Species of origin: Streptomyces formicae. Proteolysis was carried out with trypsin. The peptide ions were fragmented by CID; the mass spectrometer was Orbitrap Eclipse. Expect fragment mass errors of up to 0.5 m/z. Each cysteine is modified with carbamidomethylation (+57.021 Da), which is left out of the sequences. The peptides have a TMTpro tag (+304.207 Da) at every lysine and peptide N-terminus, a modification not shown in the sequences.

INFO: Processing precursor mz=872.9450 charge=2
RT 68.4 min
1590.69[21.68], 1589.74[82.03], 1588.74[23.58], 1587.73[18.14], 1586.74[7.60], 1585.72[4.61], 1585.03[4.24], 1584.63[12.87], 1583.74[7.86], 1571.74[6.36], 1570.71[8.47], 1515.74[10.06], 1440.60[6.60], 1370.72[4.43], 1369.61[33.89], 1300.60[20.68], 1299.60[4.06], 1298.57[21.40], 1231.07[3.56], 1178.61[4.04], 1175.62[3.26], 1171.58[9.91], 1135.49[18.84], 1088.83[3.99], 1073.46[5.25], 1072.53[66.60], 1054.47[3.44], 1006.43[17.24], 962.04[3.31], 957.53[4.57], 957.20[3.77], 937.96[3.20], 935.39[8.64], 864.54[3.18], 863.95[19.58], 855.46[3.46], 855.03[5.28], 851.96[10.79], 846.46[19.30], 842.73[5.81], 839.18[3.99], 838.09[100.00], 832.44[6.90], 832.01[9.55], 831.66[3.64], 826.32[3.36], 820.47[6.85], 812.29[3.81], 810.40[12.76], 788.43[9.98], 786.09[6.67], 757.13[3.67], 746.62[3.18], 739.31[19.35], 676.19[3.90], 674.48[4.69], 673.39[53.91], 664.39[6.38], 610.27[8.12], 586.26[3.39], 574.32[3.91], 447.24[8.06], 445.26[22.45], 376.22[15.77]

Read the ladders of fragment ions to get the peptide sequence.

Precursor m/z = 872.9450, charge = 2+, neutral mass = 1743.875 Da.

Beginning at water plus a proton (19.018), read the y ions from the C-terminus:
y(n) 445.26: +426.24 = a gap (residues unknown)
y(n) 574.32: +129.06 = E
y(n) 673.39: +99.07 = V
y(n) 788.43: +115.04 = D
y(n) 935.39: +146.96 = F
y(n) 1006.43: +71.04 = A
y(n) 1135.49: +129.06 = E
y(n) 1298.57: +163.08 = Y
y(n) 1369.61: +71.04 = A
Subtracting the last y ion from MH+: 375.27 = A with the terminal +304.21

Take a proton (1.007) as the start and read the b series from the N-terminus:
b1 376.22: +375.21 = A with the terminal +304.21
b2 447.24: +71.02 = A
b3 610.27: +163.03 = Y
b4 739.31: +129.04 = E
b5 810.40: +71.09 = A
b6 957.53: +147.13 = F
b7 1072.53: +115.00 = D
b8 1171.58: +99.05 = V
b9 1300.60: +129.02 = E
b(n) 1570.71: +270.11 = a gap (could be N + R, in either order)
How far from the last b ion to MH+ minus water? 156.16 = R

Combined: AAYEAFDVE{270.11}R. These steps give only the mass of each gap.

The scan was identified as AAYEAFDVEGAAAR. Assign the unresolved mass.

270.11 Da is GAAA, whose residues add up to 270.133.
Whole peptide: calculated 1743.875 Da, measured 1743.875.

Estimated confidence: confident
Fragment annotation: 445.26 y5, 574.32 y6, 673.39 y7, 788.43 y8, 935.39 y9, 1006.43 y10, 1135.49 y11, 1298.57 y12, 1369.61 y13, 376.22 b1, 447.24 b2, 610.27 b3, 739.31 b4, 810.40 b5, 957.53 b6, 1072.53 b7, 1171.58 b8, 1300.60 b9, 1570.71 b13, 1054.47 b7-H2O, 863.95 prec-H2O^2, 674.48 y7 isotope, 1073.46 b7 isotope, 1299.60 y12 isotope, 1370.72 y13 isotope, 1571.74 b13 isotope